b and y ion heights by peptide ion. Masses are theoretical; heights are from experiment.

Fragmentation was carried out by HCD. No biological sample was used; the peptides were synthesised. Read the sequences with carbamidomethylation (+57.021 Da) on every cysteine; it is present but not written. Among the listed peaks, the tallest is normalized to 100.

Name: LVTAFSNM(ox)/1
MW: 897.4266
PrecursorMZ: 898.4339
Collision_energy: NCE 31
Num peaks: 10
166.053 64 y1
213.160 40 b2
280.096 100 y2
314.207 44 b3
367.128 81 y3
385.245 40 b4
514.197 67 y4
532.313 19 b5
585.234 12 y5
686.281 15 y6

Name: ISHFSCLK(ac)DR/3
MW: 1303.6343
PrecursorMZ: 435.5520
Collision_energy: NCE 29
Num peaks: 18
175.119 25 y1
201.123 7 b2
230.629 5 y3(2+)
287.171 3 y4(2+)
290.146 37 y2
338.182 13 b3
367.187 2 y5(2+)
460.251 100 y3
485.251 6 b4
552.766 11 y8(2+)
572.283 8 b5
573.336 41 y4
596.282 25 y9(2+)
732.313 16 b6
733.366 9 y5
820.398 18 y6
845.397 4 b7
967.467 27 y7

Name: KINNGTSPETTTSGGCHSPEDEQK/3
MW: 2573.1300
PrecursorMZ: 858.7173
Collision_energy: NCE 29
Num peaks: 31
147.113 30 y1
242.186 15 b2
275.171 31 y2
404.214 36 y3
485.217 22 y8(2+)
519.241 36 y4
622.254 24 y11(2+)
715.373 39 b7
716.294 16 y13(2+)
745.336 100 y6
766.818 13 y14(2+)
817.342 12 y15(2+)
832.368 55 y7
871.892 16 b17(2+)
915.408 48 b18(2+)
930.389 46 y17(2+)
941.469 27 b9
973.905 25 y18(2+)
1024.429 30 y19(2+)
1028.455 21 b20(2+)
1042.516 15 b10
1052.940 48 y20(2+)
1085.969 27 b21(2+)
1143.564 19 b11
1150.490 54 b22(2+)
1166.983 40 y22(2+)
1214.520 19 b23(2+)
1223.525 22 y23(2+)
1243.501 36 y11
1330.533 37 y12
1431.580 28 y13

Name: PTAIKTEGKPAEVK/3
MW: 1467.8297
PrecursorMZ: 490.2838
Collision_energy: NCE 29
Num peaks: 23
147.113 31 y1
199.108 7 b2
246.181 53 y2
270.145 17 b3
272.160 14 y5(2+)
364.719 17 y7(2+)
375.224 1 y3
383.229 13 b4
429.240 2 y8(2+)
446.261 5 y4
463.769 1 b9(2+)
479.764 12 y9(2+)
511.324 19 b5
543.314 100 y5
547.814 2 b11(2+)
612.335 27 b12(2+)
661.869 19 b13(2+)
728.430 23 y7
741.414 21 b7
798.436 23 b8
857.473 11 y8
926.531 8 b9
958.520 27 y9

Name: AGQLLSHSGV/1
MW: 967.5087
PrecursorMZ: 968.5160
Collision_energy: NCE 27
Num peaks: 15
129.066 1 b2
257.124 19 b3
262.140 2 y3
370.208 26 b4
399.199 99 y4
483.293 14 b5
486.231 100 y5
570.325 14 b6
599.315 39 y6
707.383 68 b7
712.399 19 y7
794.416 90 b8
840.457 6 y8
851.437 22 b9
897.479 3 y9

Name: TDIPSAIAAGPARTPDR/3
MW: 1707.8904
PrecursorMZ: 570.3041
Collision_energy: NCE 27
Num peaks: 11
175.119 2 y1
217.082 10 b2
330.166 4 b3
470.752 1 y9(2+)
506.270 4 y10(2+)
562.812 4 y11(2+)
598.331 5 y12(2+)
641.847 11 y13(2+)
690.373 100 y14(2+)
746.915 5 y15(2+)
804.429 1 y16(2+)